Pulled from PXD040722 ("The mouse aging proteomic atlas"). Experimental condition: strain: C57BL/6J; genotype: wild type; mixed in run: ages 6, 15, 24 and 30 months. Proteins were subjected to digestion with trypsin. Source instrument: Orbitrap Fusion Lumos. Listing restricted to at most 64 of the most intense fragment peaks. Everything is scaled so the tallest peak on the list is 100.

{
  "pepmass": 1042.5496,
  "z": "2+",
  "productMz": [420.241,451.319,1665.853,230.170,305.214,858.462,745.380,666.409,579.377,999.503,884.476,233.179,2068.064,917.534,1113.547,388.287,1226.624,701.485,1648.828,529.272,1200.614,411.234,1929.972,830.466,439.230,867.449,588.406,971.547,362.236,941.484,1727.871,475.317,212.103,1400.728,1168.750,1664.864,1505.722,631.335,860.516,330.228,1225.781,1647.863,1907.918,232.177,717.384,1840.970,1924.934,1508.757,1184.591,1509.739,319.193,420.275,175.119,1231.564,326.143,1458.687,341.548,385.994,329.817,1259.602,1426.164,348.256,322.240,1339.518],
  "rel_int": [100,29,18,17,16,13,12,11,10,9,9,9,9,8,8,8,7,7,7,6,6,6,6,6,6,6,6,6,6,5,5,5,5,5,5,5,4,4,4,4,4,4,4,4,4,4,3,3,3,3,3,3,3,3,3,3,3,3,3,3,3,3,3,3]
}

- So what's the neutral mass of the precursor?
  First m/z − 1.00728, then × 2: 2083.085 Da.

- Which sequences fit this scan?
    [+304.2071]-DPNNLLNDW[+31.9898]SQK[+304.2071] (90%)

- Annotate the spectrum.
  212.103 -> internal-PN; 305.214 -> whole tag; 326.143 -> internal-PNN; 420.241 -> b1; 439.230 -> internal-PNNL; 451.319 -> y1; 579.377 -> y2; 631.335 -> b3; 666.409 -> y3; 717.384 -> a4; 745.380 -> b4; 830.466 -> a5; 858.462 -> b5; 867.449 -> y4-NH3; 884.476 -> y4; 971.547 -> b6; 999.503 -> y5; 1113.547 -> y6; 1200.614 -> b8; 1226.624 -> y7; 1505.722 -> b10; 1664.864 -> y11

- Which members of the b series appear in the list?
  b1, b3, b4, b5, b6, b8 and b10.

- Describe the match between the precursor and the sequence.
  The calculated m/z is 1042.5488, so the error is +0.7 ppm.

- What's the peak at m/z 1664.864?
  The peak at m/z 1664.864 belongs to y11, i.e. the last 11 residues (PNNLLNDWSQK), charge 1+.

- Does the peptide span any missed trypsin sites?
  There are none.